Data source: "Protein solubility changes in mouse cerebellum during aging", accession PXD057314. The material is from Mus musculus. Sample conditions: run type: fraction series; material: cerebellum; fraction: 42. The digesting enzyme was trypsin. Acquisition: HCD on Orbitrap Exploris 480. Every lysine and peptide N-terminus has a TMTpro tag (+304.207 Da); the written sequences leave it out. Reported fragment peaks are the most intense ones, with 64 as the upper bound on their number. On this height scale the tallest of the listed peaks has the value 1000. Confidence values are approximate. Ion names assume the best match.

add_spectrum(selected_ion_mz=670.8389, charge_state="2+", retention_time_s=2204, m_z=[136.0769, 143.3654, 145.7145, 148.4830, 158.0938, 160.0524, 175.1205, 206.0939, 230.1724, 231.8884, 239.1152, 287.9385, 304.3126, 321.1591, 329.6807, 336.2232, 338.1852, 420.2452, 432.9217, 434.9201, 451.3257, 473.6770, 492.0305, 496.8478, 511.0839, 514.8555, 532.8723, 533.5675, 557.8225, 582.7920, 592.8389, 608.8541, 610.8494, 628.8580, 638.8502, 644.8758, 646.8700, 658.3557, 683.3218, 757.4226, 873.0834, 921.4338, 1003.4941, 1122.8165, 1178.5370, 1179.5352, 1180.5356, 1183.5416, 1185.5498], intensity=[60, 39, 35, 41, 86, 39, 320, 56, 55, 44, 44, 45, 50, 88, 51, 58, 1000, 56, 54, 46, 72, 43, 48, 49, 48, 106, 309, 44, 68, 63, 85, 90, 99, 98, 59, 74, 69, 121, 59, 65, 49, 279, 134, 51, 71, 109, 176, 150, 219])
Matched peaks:
136.0769,Y immonium
158.0938,y1-NH3
175.1205,y1
239.1152,internal TH
321.1591,y2-NH3
338.1852,y2
420.2452,b1
658.3557,b3
683.3218,y5
757.4226,b4
921.4338,y7
1003.4941,b6
Proposed sequence: DTHVMDYR
Confidence in the match: 0.99
Modifications: only the fixed ones
Formula: C51[13C]7H90N14[15N]2O18S
Precursor mass error: +8.7 ppm
Intensity explained: 45%
Bond coverage: 5 of 7
Taxon: Mus musculus